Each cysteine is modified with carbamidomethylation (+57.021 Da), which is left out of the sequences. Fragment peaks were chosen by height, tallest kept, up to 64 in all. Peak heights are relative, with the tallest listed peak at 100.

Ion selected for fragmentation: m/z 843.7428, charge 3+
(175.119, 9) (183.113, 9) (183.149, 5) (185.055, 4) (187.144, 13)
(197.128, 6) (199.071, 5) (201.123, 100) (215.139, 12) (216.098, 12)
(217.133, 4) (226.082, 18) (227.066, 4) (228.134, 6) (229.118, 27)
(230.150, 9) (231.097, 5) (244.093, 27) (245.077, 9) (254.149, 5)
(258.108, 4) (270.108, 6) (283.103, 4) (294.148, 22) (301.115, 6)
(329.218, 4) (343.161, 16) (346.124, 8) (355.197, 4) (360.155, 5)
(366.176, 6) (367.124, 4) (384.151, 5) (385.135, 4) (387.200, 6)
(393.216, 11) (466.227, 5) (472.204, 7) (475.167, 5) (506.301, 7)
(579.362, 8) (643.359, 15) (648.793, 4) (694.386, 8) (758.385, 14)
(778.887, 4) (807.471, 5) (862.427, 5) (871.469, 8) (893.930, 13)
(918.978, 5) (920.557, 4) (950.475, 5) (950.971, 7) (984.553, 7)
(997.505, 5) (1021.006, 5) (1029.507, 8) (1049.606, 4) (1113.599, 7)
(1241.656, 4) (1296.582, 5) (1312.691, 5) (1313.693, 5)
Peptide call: DLNEGTLTEDEAQELIDHLVM(ox)K (99%)
Modifications: oxidation on M21
Formula: C106H173N27O42S
Error: +4.5 ppm
Share of listed intensity explained: 82%
Bonds covered: 16 of 21
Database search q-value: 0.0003
Neutral mass: 2528.207 Da
Order not fixed by the main ion series: D1-L2, G5-T6, T8-E9, D10-E11, M21-K22
Ions assigned:
201.12,a2
229.12,b2
244.09,internal NE
294.15,y2
226.08,internal NE-H2O
343.16,b3
643.36,y5
758.39,y6
187.14,internal TL-CO
893.93,y15²⁺
216.10,internal NE-CO
215.14,internal TL
393.22,y3
230.15,y2-CH4SO
245.08,internal ED
346.12,internal TED
1029.51,y18²⁺
871.47,y7
579.36,y5-CH4SO
694.39,y6-CH4SO
984.55,y8
1113.60,y9
472.20,b4
950.97,y16²⁺ isotope
506.30,y4
366.18,internal IDH
228.13,internal LN
301.12,internal NEG
197.13,internal TL-H2O
231.10,internal TE
997.51,y18-CH4SO²⁺
1313.69,y11 isotope
1312.69,y11
807.47,y7-CH4SO
950.48,y16²⁺
475.17,internal TEDE
329.22,y3-CH4SO
227.07,internal ED-H2O
1241.66,y10
778.89,y13²⁺
258.11,internal QE
920.56,y8-CH4SO
283.10,internal NEG-H2O

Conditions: Digestion: trypsin. Fragment spectra were generated by HCD and measured on Q Exactive.